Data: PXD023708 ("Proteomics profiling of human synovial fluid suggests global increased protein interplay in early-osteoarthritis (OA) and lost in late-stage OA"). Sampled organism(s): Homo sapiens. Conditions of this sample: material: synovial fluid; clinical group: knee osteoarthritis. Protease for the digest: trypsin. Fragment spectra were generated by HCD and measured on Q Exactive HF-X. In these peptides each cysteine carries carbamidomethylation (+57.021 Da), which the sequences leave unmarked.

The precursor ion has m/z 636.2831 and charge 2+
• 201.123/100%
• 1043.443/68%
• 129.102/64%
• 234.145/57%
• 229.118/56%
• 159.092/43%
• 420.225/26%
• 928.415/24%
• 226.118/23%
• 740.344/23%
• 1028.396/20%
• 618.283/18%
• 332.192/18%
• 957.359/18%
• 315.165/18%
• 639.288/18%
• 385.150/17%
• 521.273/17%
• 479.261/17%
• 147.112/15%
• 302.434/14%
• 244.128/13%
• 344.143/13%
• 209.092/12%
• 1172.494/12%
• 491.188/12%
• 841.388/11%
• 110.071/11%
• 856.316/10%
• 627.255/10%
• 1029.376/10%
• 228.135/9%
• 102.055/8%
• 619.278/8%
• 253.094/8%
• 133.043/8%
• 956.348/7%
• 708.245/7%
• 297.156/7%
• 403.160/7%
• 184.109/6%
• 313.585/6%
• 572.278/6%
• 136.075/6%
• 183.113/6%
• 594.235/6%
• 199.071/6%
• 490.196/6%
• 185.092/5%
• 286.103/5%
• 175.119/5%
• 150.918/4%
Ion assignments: 102.055 imm(E), 129.102 y1-H2O, 133.043 imm(C(cam)), 147.112 y1, 201.123 a2, 229.118 b2, 315.165 y3-NH3, 332.192 y3, 344.143 b3, 479.261 y4, 639.288 y5, 740.344 y6, 841.388 y7, 928.415 y8, 1043.443 y9, 1172.494 y10
ID: VEDSTTCFNAK
Match confidence: very strong
Competing matches: nothing close
Chemical formula: C52H82N14O21S
Mass error: +1.3 ppm
Bond coverage: 9 of 10
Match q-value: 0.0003
Protein match: Vitamin D-binding protein (GC, P02774)
Cleavage: one end was not made by the enzyme